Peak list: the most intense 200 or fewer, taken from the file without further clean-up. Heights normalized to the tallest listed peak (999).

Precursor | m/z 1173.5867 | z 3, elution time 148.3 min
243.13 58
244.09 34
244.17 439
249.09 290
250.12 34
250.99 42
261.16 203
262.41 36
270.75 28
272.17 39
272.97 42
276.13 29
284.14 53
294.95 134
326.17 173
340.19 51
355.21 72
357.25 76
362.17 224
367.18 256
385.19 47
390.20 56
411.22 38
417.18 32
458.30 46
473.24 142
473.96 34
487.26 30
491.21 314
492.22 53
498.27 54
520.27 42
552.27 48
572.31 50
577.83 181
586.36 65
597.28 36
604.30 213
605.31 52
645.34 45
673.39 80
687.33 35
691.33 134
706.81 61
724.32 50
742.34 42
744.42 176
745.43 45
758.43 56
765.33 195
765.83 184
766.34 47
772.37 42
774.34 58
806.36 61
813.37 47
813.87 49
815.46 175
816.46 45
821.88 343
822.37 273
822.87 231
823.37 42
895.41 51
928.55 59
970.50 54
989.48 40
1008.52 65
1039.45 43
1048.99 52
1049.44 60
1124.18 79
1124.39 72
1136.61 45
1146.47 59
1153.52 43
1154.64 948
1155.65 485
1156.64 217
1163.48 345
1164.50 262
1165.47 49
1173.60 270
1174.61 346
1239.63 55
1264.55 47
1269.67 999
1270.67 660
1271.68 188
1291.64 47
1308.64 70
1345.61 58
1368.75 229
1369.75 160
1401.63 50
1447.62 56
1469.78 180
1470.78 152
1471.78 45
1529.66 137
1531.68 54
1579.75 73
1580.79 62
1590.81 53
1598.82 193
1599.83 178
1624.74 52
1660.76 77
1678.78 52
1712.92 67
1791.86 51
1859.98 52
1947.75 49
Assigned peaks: y2 244.17, y3 357.25, y4 458.30, y6 586.36, y7 673.39, y8 744.42, y9 815.46, y10 928.55, y12 1154.64, y12++ 577.83, y13 1269.67, y14 1368.75, y15 1469.78, y16 1598.82, b2 249.09, b3 362.17, b4 491.21, b5 604.30, b6 691.33, b7 806.36, b9 1049.44, b10 1163.48, b14 1660.76, y24-NH3++ 1291.64, b10-NH3 1146.47, b13-H2O 1529.66, int IE 243.13, int NE 244.09, int IF 261.16, int PW 284.14, int PEL 340.19, int PWT-H2O 367.18, int PWT 385.19, int FLE 390.20, int PELA 411.22, int PWTI 498.27, int PWTIF 645.34, int PWTIFL 758.43, b4 M+1 492.22, b5 M+1 605.31, y8 M+1 745.43, y9 M+1 816.46, y12 M+1 1155.65, y13 M+1 1270.67, y13 M+2 1271.68, y14 M+1 1369.75, y15 M+1 1470.78, y15 M+2 1471.78, y16 M+1 1599.83
Potential peptides:
1. TM(ox)IELSDNENPWTIFLETVDPELAASGATLPK (very high)
PTMs: oxidation on M2; Residues the ladder does not order: T1-M2, N8-E9, P11-I14, F15-L16, P21-E22, G27-A28, P31-K32

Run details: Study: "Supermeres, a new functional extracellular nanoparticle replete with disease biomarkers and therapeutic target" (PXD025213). The origin of the sample is Homo sapiens. Protease: trypsin. Spectra from Q Exactive Plus, fragmentation method HCD.